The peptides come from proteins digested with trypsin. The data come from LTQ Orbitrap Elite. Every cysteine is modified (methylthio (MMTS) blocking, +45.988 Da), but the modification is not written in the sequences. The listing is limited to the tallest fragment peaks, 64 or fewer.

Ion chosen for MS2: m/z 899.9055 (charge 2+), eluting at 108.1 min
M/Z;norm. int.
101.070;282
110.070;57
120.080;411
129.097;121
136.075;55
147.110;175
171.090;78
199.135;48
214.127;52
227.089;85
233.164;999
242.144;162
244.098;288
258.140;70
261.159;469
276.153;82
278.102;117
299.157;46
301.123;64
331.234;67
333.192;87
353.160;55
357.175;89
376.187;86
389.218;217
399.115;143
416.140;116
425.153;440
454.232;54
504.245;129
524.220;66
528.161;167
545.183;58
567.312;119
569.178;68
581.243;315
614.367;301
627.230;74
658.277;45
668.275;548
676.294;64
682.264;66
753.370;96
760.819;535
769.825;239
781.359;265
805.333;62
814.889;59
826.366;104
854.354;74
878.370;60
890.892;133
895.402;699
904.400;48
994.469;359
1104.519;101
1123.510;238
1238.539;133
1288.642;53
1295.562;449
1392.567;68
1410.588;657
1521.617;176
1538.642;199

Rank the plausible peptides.
1) FLQDGDEVNLSGVCEK (99%)

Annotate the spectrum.
immonium Q 101.070
immonium F 120.080
y1+ 147.110
a2+ 233.164
b2+ 261.159
y2+ 276.153
internal LQD 357.175
b3+ 389.218
internal QDGD 416.140
y3+ 425.153
b4+ 504.245
y4+ 524.220
y5+ 581.243
b6-H2O+ 658.277
y6+ 668.275
b6+ 676.294
y14-H2O++ 760.819
y14++ 769.825
y7+ 781.359
b7+ 805.333
y15++ 826.366
y8-NH3+ 878.370
p-H2O++ 890.892
y8+ 895.402
b8+ 904.400
y9+ 994.469
y10+ 1123.510
y11+ 1238.539
y12+ 1295.562
y13-H2O+ 1392.567
y13+ 1410.588
y14-NH3+ 1521.617
y14+ 1538.642

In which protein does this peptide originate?
Fumarylacetoacetase (HPBE_LOCUS13719, A0A3P8DN73), residues 352 to 367.

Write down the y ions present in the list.
y1, y2, y3, y4, y5, y6, y7, y8, y9, y10, y11, y12, y13, y14 and y15.

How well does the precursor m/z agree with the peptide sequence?
m/z calculated: 899.9029. Resulting error: +2.8 ppm.